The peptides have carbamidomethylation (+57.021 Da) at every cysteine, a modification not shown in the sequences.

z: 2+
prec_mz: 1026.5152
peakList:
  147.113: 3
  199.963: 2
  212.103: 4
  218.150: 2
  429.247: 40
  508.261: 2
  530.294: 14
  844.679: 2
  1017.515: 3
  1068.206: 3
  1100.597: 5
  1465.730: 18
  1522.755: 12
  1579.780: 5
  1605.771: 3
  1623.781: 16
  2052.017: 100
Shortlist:
#1 IGSESLSYDSDRLVTPNAK: 90%
Monoisotopic mass: 2051.0171 Da
Mass error: -0.6 ppm
Matched intensity: 94%
Bond coverage: 6 of 18
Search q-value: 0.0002
Protein match: DNA topoisomerase (ATP-hydrolyzing) (top6A, A0A060HVM6)
Residues: 264-282
Organism: Nitrososphaera viennensis
Precursor neutral mass: 2051.016 Da
Order not fixed by the main ion series: I1-L6, S7-D9, S10-V14, P16-N17
Interpreted peaks: precursor 2052.017, y4 429.247, y13 1465.730, b15 1623.781, y5 530.294, b14 1522.755, y10 1100.597, int. PN 212.103, y1 147.113, precursor-H2O²⁺ 1017.515, b15-H2O 1605.771, y2 218.150

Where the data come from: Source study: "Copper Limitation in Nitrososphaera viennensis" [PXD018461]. Species sampled: Nitrososphaera viennensis EN76. The study examines how the soil ammonia-oxidizing archaeon Nitrososphaera viennensis responds to copper limitation induced by the chelator TETA. Transcriptomics compared copper-limited and copper-replete cultures. Proteomics covered only two copper-limited cultures harvested on day 13, with no control proteomes. Experimental condition: strain: EN76; material: cells; treatment: copper limitation (TETA chelator); time: 13 days; extract: TRIzol protein extract. Enzymatic digestion was performed using trypsin. These spectra were measured on Q Exactive Plus. Where isotope peaks gave a fragment's charge, it was converted to its singly charged m/z.